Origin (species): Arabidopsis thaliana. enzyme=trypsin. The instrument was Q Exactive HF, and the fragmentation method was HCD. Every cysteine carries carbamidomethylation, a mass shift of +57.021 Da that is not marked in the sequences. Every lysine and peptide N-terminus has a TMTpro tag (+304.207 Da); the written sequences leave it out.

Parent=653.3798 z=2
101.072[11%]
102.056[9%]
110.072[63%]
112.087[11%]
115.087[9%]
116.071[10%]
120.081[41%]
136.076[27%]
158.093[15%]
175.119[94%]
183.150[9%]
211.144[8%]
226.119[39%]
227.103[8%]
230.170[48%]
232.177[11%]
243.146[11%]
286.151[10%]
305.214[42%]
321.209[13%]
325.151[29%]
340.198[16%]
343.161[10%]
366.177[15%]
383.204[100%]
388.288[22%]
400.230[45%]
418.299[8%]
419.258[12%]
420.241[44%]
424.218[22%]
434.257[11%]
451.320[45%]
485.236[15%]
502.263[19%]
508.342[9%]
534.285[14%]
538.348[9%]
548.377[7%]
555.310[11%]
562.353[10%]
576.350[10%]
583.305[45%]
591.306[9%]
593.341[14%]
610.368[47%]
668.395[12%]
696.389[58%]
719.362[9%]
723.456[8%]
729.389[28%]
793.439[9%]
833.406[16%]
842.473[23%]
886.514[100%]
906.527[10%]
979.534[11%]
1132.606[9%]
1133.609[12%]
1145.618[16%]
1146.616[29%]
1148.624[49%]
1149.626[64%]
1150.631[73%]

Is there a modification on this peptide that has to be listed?
No reportable modification.

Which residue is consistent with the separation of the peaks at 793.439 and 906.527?
Observed difference: 113.088. Matching residue: leucine or isoleucine (L/I). Residue mass: 113.084.

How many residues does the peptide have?
8 residues in total.

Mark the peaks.
175.119 -> y1 +R | 400.230 -> y3 +PQ | 610.368 -> y5 +PI | 723.456 -> y6 +I | 886.514 -> y7 +Y | 420.241 -> b1 +D | 583.305 -> b2 +Y | 696.389 -> b3 +I | 793.439 -> b4 +P | 906.527 -> b5 +I | 158.093 -> y1-NH3 | 286.151 -> y2-NH3 | 383.204 -> y3-NH3 | 593.341 -> y5-NH3 | 555.310 -> a2 | 668.395 -> a3 | 101.072 -> imm(Q) | 112.087 -> imm(R-NH3) | 136.076 -> imm(Y) | 305.214 -> whole tag

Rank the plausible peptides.
  DYIPIPQR [very high, 99%]